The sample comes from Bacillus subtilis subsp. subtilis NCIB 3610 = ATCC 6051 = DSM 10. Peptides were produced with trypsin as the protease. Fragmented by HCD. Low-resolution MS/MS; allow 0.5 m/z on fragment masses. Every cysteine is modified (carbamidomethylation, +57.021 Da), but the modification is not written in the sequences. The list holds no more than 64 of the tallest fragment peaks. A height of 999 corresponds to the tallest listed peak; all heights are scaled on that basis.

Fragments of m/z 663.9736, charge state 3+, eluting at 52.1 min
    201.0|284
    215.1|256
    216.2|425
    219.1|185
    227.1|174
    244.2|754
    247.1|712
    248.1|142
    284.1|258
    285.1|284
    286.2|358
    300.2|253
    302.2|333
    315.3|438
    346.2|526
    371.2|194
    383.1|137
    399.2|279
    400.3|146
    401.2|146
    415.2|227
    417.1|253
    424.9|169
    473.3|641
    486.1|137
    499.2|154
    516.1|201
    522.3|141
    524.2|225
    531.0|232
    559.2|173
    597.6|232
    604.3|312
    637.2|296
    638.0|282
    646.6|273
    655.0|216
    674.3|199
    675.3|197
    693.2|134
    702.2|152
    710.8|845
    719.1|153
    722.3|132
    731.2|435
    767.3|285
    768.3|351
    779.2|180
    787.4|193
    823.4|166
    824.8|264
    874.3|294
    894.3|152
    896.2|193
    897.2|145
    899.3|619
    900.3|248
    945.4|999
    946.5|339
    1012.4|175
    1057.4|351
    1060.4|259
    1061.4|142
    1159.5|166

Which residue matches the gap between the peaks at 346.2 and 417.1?
Spacing 70.9 -> alanine (A), residue mass 71.0.

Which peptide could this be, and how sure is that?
{"MDVALWDVDPEDWKDR": 0.99}

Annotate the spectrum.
[(219.1, "a2"), (247.1, "b2"), (346.2, "b3"), (399.2, "b4-H2O"), (417.1, "b4"), (424.9, "y6 2+"), (473.3, "y7 2+"), (531.0, "y8 2+"), (604.3, "y4"), (702.2, "y5-NH3"), (731.2, "y11 2+"), (945.4, "y7"), (946.5, "y7 13C"), (1060.4, "y8"), (1061.4, "y8 13C"), (1159.5, "y9")]

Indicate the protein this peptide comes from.
Peptidoglycan-N-acetylmuramic acid deacetylase PdaC (pdaC, O34798), residues 390 to 405.

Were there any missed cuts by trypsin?
missed=1; after K14.

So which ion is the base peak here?
m/z 945.4 = y7; the last 7 residues (PEDWKDR), charge 1+.

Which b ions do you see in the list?
b2, b3 and b4.